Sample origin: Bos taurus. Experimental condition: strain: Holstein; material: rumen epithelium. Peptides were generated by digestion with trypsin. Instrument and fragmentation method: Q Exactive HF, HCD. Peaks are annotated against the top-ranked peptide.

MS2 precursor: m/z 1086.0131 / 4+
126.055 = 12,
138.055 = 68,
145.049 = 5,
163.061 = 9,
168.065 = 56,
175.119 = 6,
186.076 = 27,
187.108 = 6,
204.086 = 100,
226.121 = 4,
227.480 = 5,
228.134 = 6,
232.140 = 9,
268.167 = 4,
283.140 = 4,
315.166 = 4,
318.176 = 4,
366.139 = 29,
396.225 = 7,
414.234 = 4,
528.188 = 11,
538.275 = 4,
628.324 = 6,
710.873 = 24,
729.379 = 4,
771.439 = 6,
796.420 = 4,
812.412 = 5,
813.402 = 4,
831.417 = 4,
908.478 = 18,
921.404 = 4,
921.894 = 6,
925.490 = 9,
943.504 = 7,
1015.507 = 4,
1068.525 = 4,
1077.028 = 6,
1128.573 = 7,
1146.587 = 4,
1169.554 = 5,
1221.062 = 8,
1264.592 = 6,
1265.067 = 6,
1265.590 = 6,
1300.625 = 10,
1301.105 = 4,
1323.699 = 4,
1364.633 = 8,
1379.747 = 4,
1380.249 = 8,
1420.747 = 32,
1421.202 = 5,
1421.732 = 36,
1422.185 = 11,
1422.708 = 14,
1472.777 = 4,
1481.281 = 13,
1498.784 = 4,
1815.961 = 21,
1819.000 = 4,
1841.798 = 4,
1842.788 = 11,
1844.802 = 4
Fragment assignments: 318.176 y3 +GNK, 796.420 y7, 925.490 y8 +E, 1323.699 y12, 1420.747 y13 +P, 710.873 y13^2+, 1815.961 y17, 908.478 y17^2+, 628.324 b6, 729.379 b7 +T, 943.504 b9 +TI, 812.412 b8-H2O, 813.402 b8-NH3, 138.055 oxonium HexNAc fragment, 168.065 oxonium HexNAc-2H2O, 186.076 oxonium HexNAc-H2O, 204.086 oxonium HexNAc, 366.139 oxonium HexHexNAc, 528.188 oxonium Hex2HexNAc, 1379.747 Y0^2+, 1481.281 Y1^2+, 228.134 int. NI, 268.167 int. GLP, 283.140 int. PQG, 396.225 int. IPQG, 1380.249 Y0^2+ iso1
Peptide matches:
* IADTN(HexNAc3Hex6)ITTIPQGLPPSLTELHLDGNK picked at isotope +1 [90%]
Chemical formula: C181H299N35O86
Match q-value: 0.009
Source protein: Decorin (DCN, P21793)
Location: 208-233
Organism: Bos taurus
Precursor neutral mass: 4340.023 Da (M+1 peak)
Stretches of unproven order: I1-I6, T8-I9, P10-L13, P15-T18, L20-D23, G24-K26